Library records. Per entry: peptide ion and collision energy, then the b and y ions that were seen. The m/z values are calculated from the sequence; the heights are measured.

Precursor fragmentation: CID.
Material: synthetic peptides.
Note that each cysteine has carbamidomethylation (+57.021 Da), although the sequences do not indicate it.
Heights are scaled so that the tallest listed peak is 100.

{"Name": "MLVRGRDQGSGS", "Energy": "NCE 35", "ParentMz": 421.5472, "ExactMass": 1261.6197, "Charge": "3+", "ms2": {"163.07": [6, "y2"], "245.13": [13, "b2"], "250.10": [1, "y3"], "250.65": [1, "b4^2"], "279.17": [1, "b5^2"], "307.12": [1, "y4"], "344.20": [3, "b3"], "353.66": [1, "y7^2"], "357.22": [1, "b6^2"], "382.17": [1, "y8^2"], "414.73": [10, "b7^2"], "435.18": [2, "y5"], "460.22": [2, "y9^2"], "478.76": [10, "b8^2"], "500.30": [1, "b4"], "507.27": [17, "b9^2"], "509.75": [87, "y10^2"], "550.21": [1, "y6"], "550.79": [70, "b10^2"], "557.32": [25, "b5"], "566.30": [50, "y11^2"], "579.30": [100, "b11^2"], "713.42": [1, "b6"], "763.33": [1, "y8"], "828.45": [1, "b7"]}}

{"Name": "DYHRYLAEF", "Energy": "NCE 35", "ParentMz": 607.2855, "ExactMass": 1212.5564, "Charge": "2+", "ms2": {"279.10": [1, "b2"], "286.63": [1, "b4^2"], "295.13": [2, "y2"], "366.17": [3, "y3"], "368.16": [1, "b5^2"], "416.16": [4, "b3"], "424.71": [8, "b6^2"], "460.22": [18, "b7^2"], "468.24": [32, "y7^2"], "479.25": [1, "y4"], "524.75": [100, "b8^2"], "549.77": [17, "y8^2"], "572.26": [5, "b4"], "642.31": [3, "y5"], "735.32": [4, "b5"], "798.41": [8, "y6"], "848.40": [18, "b6"], "919.44": [15, "b7"], "935.47": [6, "y7"], "1048.48": [5, "b8"]}}

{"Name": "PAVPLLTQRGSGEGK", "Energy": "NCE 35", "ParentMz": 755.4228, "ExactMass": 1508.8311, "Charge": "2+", "ms2": {"268.17": [6, "b3"], "333.18": [1, "y3"], "345.68": [1, "y7^2"], "365.22": [1, "b4"], "390.20": [2, "y4"], "460.23": [1, "y9^2"], "477.23": [1, "y5"], "478.30": [2, "b5"], "516.78": [1, "y10^2"], "517.31": [1, "b10^2"], "534.25": [3, "y6"], "560.83": [1, "b11^2"], "573.32": [2, "y11^2"], "589.34": [1, "b12^2"], "591.39": [5, "b6"], "621.84": [100, "y12^2"], "653.86": [2, "b13^2"], "671.38": [22, "y13^2"], "682.37": [4, "b14^2"], "690.35": [10, "y7"], "692.43": [15, "b7"], "706.90": [5, "y14^2"], "818.41": [3, "y8"], "820.49": [1, "b8"], "919.46": [13, "y9"], "976.59": [3, "b9"], "1032.54": [6, "y10"], "1033.62": [5, "b10"], "1120.65": [3, "b11"], "1145.63": [2, "y11"], "1177.67": [1, "b12"], "1242.68": [38, "y12"], "1306.71": [6, "b13"], "1341.75": [1, "y13"], "1363.73": [2, "b14"], "1412.79": [1, "y14"]}}

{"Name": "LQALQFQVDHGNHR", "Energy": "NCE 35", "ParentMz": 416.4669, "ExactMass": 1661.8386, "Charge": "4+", "ms2": {"175.12": [6, "y1"], "207.44": [1, "y5^3"], "213.61": [1, "y3^2"], "242.12": [14, "y4^2"], "242.15": [14, "b2"], "278.80": [3, "y7^3"], "310.65": [21, "y5^2"], "312.18": [2, "y2"], "313.19": [14, "b3"], "321.49": [4, "y8^3"], "368.17": [22, "y6^2"], "370.51": [33, "y9^3"], "417.70": [1, "y7^2"], "426.22": [18, "y3"], "426.27": [18, "b4"], "450.89": [6, "y11^3"], "474.57": [57, "y12^3"], "481.73": [45, "y8^2"], "483.24": [8, "y4"], "496.92": [1, "b13^3"], "517.26": [8, "y13^3"], "554.33": [38, "b5"], "555.27": [100, "y9^2"], "590.81": [2, "b10^2"], "619.29": [12, "y10^2"], "619.32": [12, "b11^2"], "620.30": [4, "y5"], "676.34": [1, "b12^2"], "701.40": [5, "b6"], "711.36": [1, "y12^2"], "735.33": [1, "y6"], "775.38": [1, "y13^2"], "829.46": [1, "b7"], "1043.55": [1, "b9"]}}

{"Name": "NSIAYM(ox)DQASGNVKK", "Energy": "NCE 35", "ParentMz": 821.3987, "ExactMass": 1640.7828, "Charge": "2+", "ms2": {"275.21": [13, "y2"], "315.17": [44, "b3"], "352.21": [1, "y7^2"], "374.28": [8, "y3"], "386.20": [22, "b4"], "416.24": [1, "y8^2"], "488.32": [8, "y4"], "545.34": [27, "y5"], "547.27": [6, "y10^2"], "549.27": [10, "b5"], "628.80": [37, "y11^2"], "632.37": [88, "y6"], "664.32": [94, "y12^2"], "696.30": [8, "b6"], "703.41": [40, "y7"], "720.86": [86, "y13^2"], "748.35": [7, "b14^2"], "764.38": [41, "y14^2"], "811.33": [43, "b7"], "831.47": [62, "y8"], "939.39": [5, "b8"], "946.50": [74, "y9"], "1010.42": [11, "b9"], "1093.53": [71, "y10"], "1097.46": [6, "b10"], "1154.48": [3, "b11"], "1256.59": [89, "y11"], "1268.52": [8, "b12"], "1327.63": [100, "y12"], "1367.59": [27, "b13"], "1440.72": [5, "y13"], "1495.68": [9, "b14"]}}

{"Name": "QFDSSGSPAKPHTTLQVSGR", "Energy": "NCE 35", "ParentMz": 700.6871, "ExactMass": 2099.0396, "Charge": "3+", "ms2": {"209.62": [1, "y4^2"], "232.14": [4, "y2"], "276.13": [8, "b2"], "319.17": [8, "y3"], "330.20": [3, "y6^2"], "391.16": [3, "b3"], "418.24": [13, "y4"], "431.24": [5, "y8^2"], "478.19": [3, "b4"], "503.24": [3, "b10^2"], "546.30": [20, "y5"], "548.30": [55, "y10^2"], "565.23": [8, "b5"], "612.35": [28, "y11^2"], "620.29": [7, "b12^2"], "622.25": [10, "b6"], "659.38": [30, "y6"], "670.82": [10, "b13^2"], "696.39": [7, "y13^2"], "709.28": [4, "b7"], "721.34": [5, "b14^2"], "739.91": [23, "y14^2"], "760.43": [27, "y7"], "768.42": [84, "y15^2"], "806.33": [6, "b8"], "811.93": [48, "y16^2"], "855.45": [29, "y17^2"], "861.48": [32, "y8"], "877.37": [26, "b9"], "891.44": [5, "b17^2"], "912.96": [100, "y18^2"], "934.96": [6, "b18^2"], "963.47": [4, "b19^2"], "986.50": [5, "y19^2"], "998.54": [9, "y9"], "1005.46": [5, "b10"], "1095.59": [40, "y10"], "1102.52": [5, "b11"], "1223.69": [3, "y11"], "1239.58": [1, "b12"], "1294.72": [1, "y12"], "1391.78": [1, "y13"]}}

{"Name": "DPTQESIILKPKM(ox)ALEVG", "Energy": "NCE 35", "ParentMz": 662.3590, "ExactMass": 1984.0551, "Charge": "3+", "ms2": {"213.09": [3, "b2"], "304.15": [2, "y3"], "314.13": [4, "b3"], "382.20": [1, "y7^2"], "417.23": [1, "y4"], "430.73": [3, "y8^2"], "442.19": [8, "b4"], "488.27": [2, "y5"], "494.78": [3, "y9^2"], "551.32": [9, "y10^2"], "563.31": [5, "b10^2"], "571.24": [7, "b5"], "607.86": [5, "y11^2"], "635.31": [6, "y6"], "664.40": [1, "y12^2"], "675.89": [3, "b12^2"], "707.92": [10, "y13^2"], "749.40": [5, "b13^2"], "763.40": [5, "y7"], "771.35": [11, "b7"], "772.44": [23, "y14^2"], "784.92": [3, "b14^2"], "836.47": [28, "y15^2"], "841.46": [14, "b15^2"], "860.45": [8, "y8"], "884.44": [15, "b8"], "886.99": [27, "y16^2"], "905.98": [100, "b16^2"], "935.52": [1, "y17^2"], "955.52": [4, "b17^2"], "988.55": [2, "y9"], "997.52": [29, "b9"], "1101.63": [1, "y10"], "1125.61": [3, "b10"], "1214.72": [1, "y11"], "1222.67": [1, "b11"]}}

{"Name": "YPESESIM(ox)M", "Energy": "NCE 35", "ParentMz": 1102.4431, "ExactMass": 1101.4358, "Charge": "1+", "ms2": {"390.17": [14, "b3"], "410.18": [3, "y3"], "477.20": [12, "b4"], "497.21": [7, "y4"], "606.24": [43, "b5"], "626.25": [2, "y5"], "693.27": [32, "b6"], "713.28": [17, "y6"], "806.36": [100, "b7"], "842.33": [5, "y7"], "939.38": [21, "y8"], "953.39": [57, "b8"]}}

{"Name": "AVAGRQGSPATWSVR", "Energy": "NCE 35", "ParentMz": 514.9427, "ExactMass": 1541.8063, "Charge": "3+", "ms2": {"171.11": [12, "b2"], "175.12": [1, "y1"], "181.11": [1, "y3^2"], "228.14": [1, "b5^2"], "242.15": [3, "b3"], "274.15": [3, "y4^2"], "274.19": [3, "y2"], "292.17": [1, "b6^2"], "299.17": [1, "b4"], "320.68": [1, "b7^2"], "324.68": [5, "y5^2"], "360.20": [1, "y6^2"], "361.22": [8, "y3"], "364.20": [22, "b8^2"], "408.72": [44, "y7^2"], "412.72": [4, "b9^2"], "448.24": [10, "b10^2"], "455.27": [1, "b5"], "480.75": [1, "y9^2"], "498.76": [11, "b11^2"], "544.78": [1, "y10^2"], "547.30": [14, "y4"], "583.33": [5, "b6"], "591.80": [5, "b12^2"], "622.83": [1, "y11^2"], "640.35": [2, "b7"], "648.35": [15, "y5"], "651.34": [18, "y12^2"], "684.85": [1, "b14^2"], "686.86": [100, "y13^2"], "719.38": [3, "y6"], "727.38": [32, "b8"], "736.39": [1, "y14^2"], "816.44": [19, "y7"], "824.44": [1, "b9"], "895.47": [3, "b10"], "903.47": [1, "y8"], "960.49": [1, "y9"], "996.52": [1, "b11"], "1088.55": [1, "y10"]}}

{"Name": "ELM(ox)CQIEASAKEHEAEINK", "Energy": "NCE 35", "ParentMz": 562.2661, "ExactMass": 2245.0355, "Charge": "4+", "ms2": {"243.13": [4, "b2"], "252.14": [1, "y4^2"], "261.16": [4, "y2"], "287.66": [1, "y5^2"], "352.18": [2, "y6^2"], "374.24": [14, "y3"], "390.17": [7, "b3"], "390.20": [7, "y10^3"], "419.21": [11, "y11^3"], "442.89": [35, "y12^3"], "485.24": [2, "y8^2"], "485.91": [74, "y13^3"], "503.28": [6, "y4"], "515.23": [5, "b13^3"], "523.60": [76, "y14^3"], "549.28": [18, "y9^2"], "550.20": [12, "b4"], "566.29": [1, "y15^3"], "574.32": [5, "y5"], "584.80": [3, "y10^2"], "628.32": [17, "y11^2"], "639.30": [4, "b11^2"], "662.64": [7, "b17^3"], "663.84": [25, "y12^2"], "668.64": [100, "y17^3"], "678.26": [9, "b5"], "700.65": [4, "b18^3"], "703.36": [5, "y6"], "706.34": [4, "y18^3"], "728.36": [35, "y13^2"], "772.35": [2, "b13^2"], "784.90": [7, "y14^2"], "791.34": [3, "b6"], "840.42": [1, "y7"], "872.39": [1, "b15^2"], "920.39": [2, "b7"], "969.46": [1, "y8"], "991.42": [1, "b8"], "993.45": [1, "b17^2"], "1002.46": [1, "y17^2"], "1078.45": [1, "b9"], "1326.66": [1, "y12"]}}